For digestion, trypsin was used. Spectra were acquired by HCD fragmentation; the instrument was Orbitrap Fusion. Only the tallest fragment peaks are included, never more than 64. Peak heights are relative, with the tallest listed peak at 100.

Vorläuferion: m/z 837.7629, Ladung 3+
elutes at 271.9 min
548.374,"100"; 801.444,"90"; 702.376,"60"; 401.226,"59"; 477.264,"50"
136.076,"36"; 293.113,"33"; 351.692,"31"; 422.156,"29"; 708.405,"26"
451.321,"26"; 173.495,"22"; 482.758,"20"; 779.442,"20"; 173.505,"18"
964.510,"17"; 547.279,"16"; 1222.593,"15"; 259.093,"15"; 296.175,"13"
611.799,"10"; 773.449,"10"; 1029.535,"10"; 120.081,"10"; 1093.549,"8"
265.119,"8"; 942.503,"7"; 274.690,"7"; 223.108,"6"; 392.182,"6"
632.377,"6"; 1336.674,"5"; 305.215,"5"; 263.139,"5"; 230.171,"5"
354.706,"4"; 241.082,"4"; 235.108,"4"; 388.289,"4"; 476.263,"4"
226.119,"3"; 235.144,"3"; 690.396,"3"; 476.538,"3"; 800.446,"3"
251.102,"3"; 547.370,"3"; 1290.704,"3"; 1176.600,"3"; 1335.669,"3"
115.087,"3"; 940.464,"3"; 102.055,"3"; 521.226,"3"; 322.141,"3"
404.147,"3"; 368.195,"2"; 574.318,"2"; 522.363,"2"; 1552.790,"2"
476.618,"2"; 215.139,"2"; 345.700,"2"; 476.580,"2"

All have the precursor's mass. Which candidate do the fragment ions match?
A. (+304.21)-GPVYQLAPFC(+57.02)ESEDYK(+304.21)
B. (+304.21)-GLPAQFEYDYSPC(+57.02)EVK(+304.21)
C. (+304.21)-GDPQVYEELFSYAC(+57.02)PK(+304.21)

Answer: C
The b and y ion matches total 1 for A, 1 for B and 17 for C.

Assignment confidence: 0.99
Identified fragments:
| m/z | ion |
|---|---|
| 102.055 | E immonium |
| 120.081 | F immonium |
| 136.076 | Y immonium |
| 223.108 | int. SY-28 |
| 226.119 | int. PQ |
| 235.108 | int. FS |
| 235.144 | int. VY-28 |
| 241.082 | int. EE-18 |
| 251.102 | int. SY |
| 259.093 | int. EE |
| 263.139 | int. VY |
| 265.119 | int. YE-28 |
| 274.690 | y2^2 |
| 293.113 | int. YE |
| 305.215 | whole tag |
| 322.141 | int. SYA |
| 354.706 | y3^2 |
| 392.182 | int. VYE |
| 404.147 | int. YEE-18 |
| 422.156 | int. YEE |
| 451.321 | y1 |
| 477.264 | b2 |
| 521.226 | int. VYEE |
| 548.374 | y2 |
| 574.318 | b3 |
| 690.396 | y3-18 |
| 702.376 | b4 |
| 708.405 | y3 |
| 773.449 | a5 |
| 779.442 | y4 |
| 801.444 | b5 |
| 942.503 | y5 |
| 964.510 | b6 |
| 1029.535 | y6 |
| 1093.549 | b7 |
| 1176.600 | y7 |
| 1222.593 | b8 |
| 1335.669 | b9 |